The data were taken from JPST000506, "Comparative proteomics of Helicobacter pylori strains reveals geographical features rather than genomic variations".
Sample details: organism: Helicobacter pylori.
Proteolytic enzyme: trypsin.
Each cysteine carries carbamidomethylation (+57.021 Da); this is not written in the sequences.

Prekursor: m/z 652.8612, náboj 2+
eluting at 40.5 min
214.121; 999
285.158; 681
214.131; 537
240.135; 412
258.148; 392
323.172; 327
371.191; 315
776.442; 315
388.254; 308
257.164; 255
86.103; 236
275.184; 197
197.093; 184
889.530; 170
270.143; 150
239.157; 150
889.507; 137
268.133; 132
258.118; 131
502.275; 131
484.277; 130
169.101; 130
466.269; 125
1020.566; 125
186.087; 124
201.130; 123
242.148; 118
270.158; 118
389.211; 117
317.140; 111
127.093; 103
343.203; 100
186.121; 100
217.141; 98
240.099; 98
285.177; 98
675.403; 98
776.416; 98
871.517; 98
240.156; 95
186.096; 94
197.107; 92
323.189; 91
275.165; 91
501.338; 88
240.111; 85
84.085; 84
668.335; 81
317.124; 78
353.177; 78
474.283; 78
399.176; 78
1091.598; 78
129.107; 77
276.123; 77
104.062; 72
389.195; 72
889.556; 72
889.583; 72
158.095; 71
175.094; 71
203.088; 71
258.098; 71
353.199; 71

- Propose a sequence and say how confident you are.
  #1 VNAMLTSSLIQK - 0.99

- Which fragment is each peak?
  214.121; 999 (b2)
285.158; 681 (b3)
214.131; 537 (?)
240.135; 412 (?)
258.148; 392 (y2-NH3)
323.172; 327 (?)
371.191; 315 (?)
776.442; 315 (y7)
388.254; 308 (y3)
257.164; 255 (a3)
86.103; 236 (?)
275.184; 197 (?)
197.093; 184 (b2-NH3)
889.530; 170 (y8)
270.143; 150 (?)
239.157; 150 (?)
889.507; 137 (?)
268.133; 132 (b3-NH3)
258.118; 131 (?)
502.275; 131 (y9-NH3²⁺)
484.277; 130 (?)
169.101; 130 (?)
466.269; 125 (?)
1020.566; 125 (y9)
186.087; 124 (int NA)
201.130; 123 (?)
242.148; 118 (int IQ)
270.158; 118 (?)
389.211; 117 (?)
317.140; 111 (?)
127.093; 103 (?)
343.203; 100 (?)
186.121; 100 (a2)
217.141; 98 (?)
240.099; 98 (?)
285.177; 98 (?)
675.403; 98 (y6)
776.416; 98 (?)
871.517; 98 (y8-H2O)
240.156; 95 (?)
186.096; 94 (?)
197.107; 92 (?)
323.189; 91 (?)
275.165; 91 (y2)
501.338; 88 (y4)
240.111; 85 (?)
84.085; 84 (?)
668.335; 81 (?)
317.124; 78 (int NAM)
353.177; 78 (?)
474.283; 78 (?)
399.176; 78 (b4-NH3)
1091.598; 78 (y10)
129.107; 77 (?)
276.123; 77 (?)
104.062; 72 (?)
389.195; 72 (int LTSS)
889.556; 72 (?)
889.583; 72 (?)
158.095; 71 (int NA-CO)
175.094; 71 (?)
203.088; 71 (int AM)
258.098; 71 (?)
353.199; 71 (?)

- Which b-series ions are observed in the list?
  b2 and b3.

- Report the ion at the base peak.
  The peak at m/z 214.121 belongs to b2, i.e. the first 2 residues (VN), charge 1+.

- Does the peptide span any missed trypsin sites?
  No, none.